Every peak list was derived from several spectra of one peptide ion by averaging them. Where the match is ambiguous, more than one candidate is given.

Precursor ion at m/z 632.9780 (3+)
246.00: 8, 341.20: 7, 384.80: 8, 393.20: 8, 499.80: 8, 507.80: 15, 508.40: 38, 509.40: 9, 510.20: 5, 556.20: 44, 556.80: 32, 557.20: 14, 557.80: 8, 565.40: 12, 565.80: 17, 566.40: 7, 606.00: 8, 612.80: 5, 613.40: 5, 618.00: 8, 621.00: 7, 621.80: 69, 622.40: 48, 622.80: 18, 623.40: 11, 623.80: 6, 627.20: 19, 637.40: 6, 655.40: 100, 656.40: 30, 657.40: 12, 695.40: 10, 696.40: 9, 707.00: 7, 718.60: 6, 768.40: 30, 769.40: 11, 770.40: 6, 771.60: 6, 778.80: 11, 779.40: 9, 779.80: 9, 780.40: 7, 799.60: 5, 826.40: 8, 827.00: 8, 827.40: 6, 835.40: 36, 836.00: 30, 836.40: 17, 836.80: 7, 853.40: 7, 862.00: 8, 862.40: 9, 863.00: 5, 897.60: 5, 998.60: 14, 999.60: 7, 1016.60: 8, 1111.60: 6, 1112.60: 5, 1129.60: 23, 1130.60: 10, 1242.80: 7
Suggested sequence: NLINEDVMSLLFDM(ox)AR
P(correct): 99%
Formula: C81H133N21O27S2; Cleavages seen: 9 of 15; Order not fixed by the main ion series: N1-L2, N4-S9
Peaks accounted for:
mz,ion
655.40,y5
621.80,b11++
556.20,b10-H2O++ or a5
508.40,y4
835.40,y14++
656.40,y5 M+1
768.40,y6
1129.60,b10
627.20,prec-H2O+++
565.40,b10++
769.40,y6 M+1
778.80,y13++
1130.60,b10 M+1
695.40,b12++
862.40,b15++
509.40,y4 M+1
246.00,y2
1016.60,b9
826.40,b14++ or y14-H2O++
384.80,y6++
393.20,y3
499.80,b9-H2O++
1242.80,b11
341.20,b3
1111.60,b10-H2O
637.40,y5-H2O

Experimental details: The material is from Danio rerio. The technique used to fragment the peptides was CID. The fragment scans are low resolution (about ±0.5 m/z).